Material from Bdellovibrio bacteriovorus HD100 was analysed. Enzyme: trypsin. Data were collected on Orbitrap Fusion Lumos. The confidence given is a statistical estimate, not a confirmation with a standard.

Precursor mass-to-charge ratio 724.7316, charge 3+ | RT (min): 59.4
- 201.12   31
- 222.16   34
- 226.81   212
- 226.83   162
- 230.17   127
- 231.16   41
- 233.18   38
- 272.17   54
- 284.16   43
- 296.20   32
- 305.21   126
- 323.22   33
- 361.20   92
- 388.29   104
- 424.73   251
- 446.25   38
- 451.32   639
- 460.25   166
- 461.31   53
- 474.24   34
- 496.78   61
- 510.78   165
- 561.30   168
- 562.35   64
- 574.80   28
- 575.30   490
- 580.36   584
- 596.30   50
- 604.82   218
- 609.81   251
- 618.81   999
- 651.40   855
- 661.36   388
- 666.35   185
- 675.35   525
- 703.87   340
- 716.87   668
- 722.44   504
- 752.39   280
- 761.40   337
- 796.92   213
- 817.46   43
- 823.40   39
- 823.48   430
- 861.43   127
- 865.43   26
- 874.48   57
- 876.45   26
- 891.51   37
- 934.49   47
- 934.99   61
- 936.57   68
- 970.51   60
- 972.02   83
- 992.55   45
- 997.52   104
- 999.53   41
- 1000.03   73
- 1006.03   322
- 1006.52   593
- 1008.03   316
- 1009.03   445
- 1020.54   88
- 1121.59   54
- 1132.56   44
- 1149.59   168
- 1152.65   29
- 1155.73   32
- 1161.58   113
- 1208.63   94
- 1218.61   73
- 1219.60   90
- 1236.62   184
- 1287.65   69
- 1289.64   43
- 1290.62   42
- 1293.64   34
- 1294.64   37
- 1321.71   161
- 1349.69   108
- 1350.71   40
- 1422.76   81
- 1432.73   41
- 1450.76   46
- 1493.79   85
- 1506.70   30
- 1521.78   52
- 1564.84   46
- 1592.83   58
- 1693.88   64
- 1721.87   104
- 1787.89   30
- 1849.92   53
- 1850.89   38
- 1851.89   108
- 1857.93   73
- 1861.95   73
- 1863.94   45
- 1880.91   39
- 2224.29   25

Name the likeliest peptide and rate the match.
(tmtpro)-RMELGEESLTAAEK(tmtpro) (near certain, 99%)

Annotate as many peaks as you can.
201.12 [internal SL] | 231.16 [b1 2+] | 305.21 [whole tag] | 361.20 [b3 2+] | 446.25 [b5 2+] | 451.32 [y1] | 461.31 [b1] | 510.78 [b6 2+] | 562.35 [y2-H2O] | 575.30 [b7 2+] | 580.36 [y2] | 609.81 [b8-H2O 2+] | 618.81 [b8 2+] | 651.40 [y3] | 666.35 [b9-H2O 2+] | 675.35 [b9 2+] | 716.87 [b10-H2O 2+] | 722.44 [y4] | 752.39 [b11-H2O 2+] | 761.40 [b11 2+] | 796.92 [b12 2+] | 817.46 [b4-NH3] | 823.48 [y5] | 861.43 [b13 2+] | 874.48 [b5-NH3] | 891.51 [b5] | 936.57 [y6] | 992.55 [a6] | 1020.54 [b6] | 1121.59 [a7] | 1132.56 [b7-NH3] | 1149.59 [b7] | 1152.65 [y8] | 1208.63 [a8] | 1218.61 [b8-H2O] | 1219.60 [b8-NH3] | 1236.62 [b8] | 1422.76 [a10] | 1432.73 [b10-H2O] | 1450.76 [b10] | 1493.79 [a11] | 1521.78 [b11] | 1564.84 [a12] | 1592.83 [b12] | 1693.88 [a13] | 1721.87 [b13]